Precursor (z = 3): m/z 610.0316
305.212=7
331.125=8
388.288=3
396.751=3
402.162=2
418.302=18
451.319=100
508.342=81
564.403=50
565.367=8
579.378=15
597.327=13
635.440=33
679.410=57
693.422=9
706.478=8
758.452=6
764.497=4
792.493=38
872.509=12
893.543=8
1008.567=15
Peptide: [+304.2071]-IFNITDNAAIK[+304.2071] 99%
Modifications: a TMTpro tag on the N-terminus and a TMTpro tag on K11
Error: -1.2 ppm
From protein: Large ribosomal subunit protein uL3m (MRPL3, P09001)
Peaks accounted for:
451.32: y1
679.41: b3
564.40: y2
792.49: b4
635.44: y3
418.30: b1
1008.57: b6
565.37: b2
893.54: b5
706.48: y4
331.13: int. TDN
305.21: tag ion
764.50: a4
402.16: int. TDNA

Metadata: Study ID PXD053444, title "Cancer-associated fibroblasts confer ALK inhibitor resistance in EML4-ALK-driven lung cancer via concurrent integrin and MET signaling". Sample species: Homo sapiens. The study asks how cancer-associated fibroblasts make EML4-ALK-driven non-small cell lung cancer cells resistant to ALK kinase inhibitors. Cell-type-specific labelling with amino acid precursors (CTAP) was combined with TMTpro 16-plex expression proteomics to compare cancer cells in monoculture and in coculture with fibroblasts, treated with vehicle (DMSO) or an ALK inhibitor, with 4 replicates each. All runs here are high-pH fractions of one multiplexed pool. Sample conditions: run type: fraction series; extract: whole proteome (no phospho-enrichment); tmt channels: vehicle (DMSO) or ALK inhibitor (AL1), monoculture or coculture with fibroblasts, 4 replicates each; fraction: 24. Protein cleavage by trypsin. Note that the instrument was Q Exactive.